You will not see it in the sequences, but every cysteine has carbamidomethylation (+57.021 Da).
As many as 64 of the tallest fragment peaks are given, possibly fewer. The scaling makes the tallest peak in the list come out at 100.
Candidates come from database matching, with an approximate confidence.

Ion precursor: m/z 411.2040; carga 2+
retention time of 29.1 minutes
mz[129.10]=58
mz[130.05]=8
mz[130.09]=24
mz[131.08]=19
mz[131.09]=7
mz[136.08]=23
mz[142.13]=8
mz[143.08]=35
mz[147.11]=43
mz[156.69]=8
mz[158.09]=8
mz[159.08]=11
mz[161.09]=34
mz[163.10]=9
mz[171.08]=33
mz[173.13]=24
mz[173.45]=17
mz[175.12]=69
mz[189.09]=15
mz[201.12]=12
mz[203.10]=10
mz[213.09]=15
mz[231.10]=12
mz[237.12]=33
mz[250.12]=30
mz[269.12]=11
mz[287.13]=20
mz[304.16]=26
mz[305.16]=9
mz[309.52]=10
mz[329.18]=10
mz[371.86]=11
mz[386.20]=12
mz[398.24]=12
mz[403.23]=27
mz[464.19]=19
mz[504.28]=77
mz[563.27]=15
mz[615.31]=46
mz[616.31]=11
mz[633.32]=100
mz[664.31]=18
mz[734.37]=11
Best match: STETVER, 99%
PTMs: none | Chemical formula: C32H56N10O15 | Error: +1.0 ppm | Explained intensity: 55% | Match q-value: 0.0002 | Organism: Homo sapiens | Measured neutral mass: 820.393 Da | Order taken from the database: none
Labelled peaks: y(1) = 175.12; y(2) = 304.16; y(3) = 403.23; y(4) = 504.28; y(5) = 633.32; y(6) = 734.37; b(2) = 189.09; y(1)-NH3 = 158.09; y(2)-NH3 = 287.13; y(3)-NH3 = 386.20; y(5)-H2O = 615.31; b(2)-H2O = 171.08; a(2) = 161.09; internal TV-CO = 173.13; internal TV = 201.12; internal TE-CO = 203.10; internal TE-H2O = 213.09; internal TE = 231.10

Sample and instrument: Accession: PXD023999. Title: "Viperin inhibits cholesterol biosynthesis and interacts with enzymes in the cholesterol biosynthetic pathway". The material is from Homo sapiens. Sample details: strain: HEK293T; material: cells; genotype: 3x-FLAG-viperin overexpression; treatment: anti-FLAG pull-down; extract: anti-FLAG immunoprecipitation. Enzymatic digestion was performed using trypsin. Spectra were recorded on Orbitrap Fusion using HCD fragmentation.